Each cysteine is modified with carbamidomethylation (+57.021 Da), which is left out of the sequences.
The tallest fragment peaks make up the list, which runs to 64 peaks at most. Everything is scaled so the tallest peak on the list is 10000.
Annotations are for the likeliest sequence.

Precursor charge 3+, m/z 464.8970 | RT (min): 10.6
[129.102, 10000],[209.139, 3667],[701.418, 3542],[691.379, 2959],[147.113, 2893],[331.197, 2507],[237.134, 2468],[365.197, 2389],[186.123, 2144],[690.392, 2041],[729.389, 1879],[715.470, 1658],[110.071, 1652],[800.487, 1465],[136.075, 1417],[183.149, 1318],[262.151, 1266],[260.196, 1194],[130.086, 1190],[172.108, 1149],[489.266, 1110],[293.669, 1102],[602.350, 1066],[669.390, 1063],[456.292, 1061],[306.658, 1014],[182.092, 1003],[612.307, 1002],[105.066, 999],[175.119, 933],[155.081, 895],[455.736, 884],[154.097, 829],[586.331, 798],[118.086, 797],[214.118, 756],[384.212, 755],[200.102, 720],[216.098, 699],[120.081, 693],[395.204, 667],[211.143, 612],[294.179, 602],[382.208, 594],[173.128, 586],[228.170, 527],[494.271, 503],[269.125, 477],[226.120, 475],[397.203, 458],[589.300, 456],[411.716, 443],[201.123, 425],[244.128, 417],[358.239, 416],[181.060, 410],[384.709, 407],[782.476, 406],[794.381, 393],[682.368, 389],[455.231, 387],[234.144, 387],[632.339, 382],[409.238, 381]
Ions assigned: {"y1": 175.119, "y3": 395.204, "y4": 494.271, "y6": 690.392, "y10^2": 589.300, "b2": 216.098, "Imm-Y": 136.075}
Best candidate: SQDEDKPVVYGR - good, 90%
Calculated mass: 1391.6681 Da | Precursor error: +0.8 ppm | Share of listed intensity explained: 9% | Backbone bonds with an ion: 5 of 11 | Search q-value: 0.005 | Precursor neutral mass: 1391.669 Da

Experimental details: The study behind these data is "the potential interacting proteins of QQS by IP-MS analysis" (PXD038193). The analysed material came from Arabidopsis thaliana. Sample details: material: anthers; time: flower stage 12-15; genotype: QQS overexpression (35S:QQS-GFP); extract: anti-GFP immunoprecipitation. Protease for the digest: trypsin. Instrument: LTQ (fragmentation by HCD).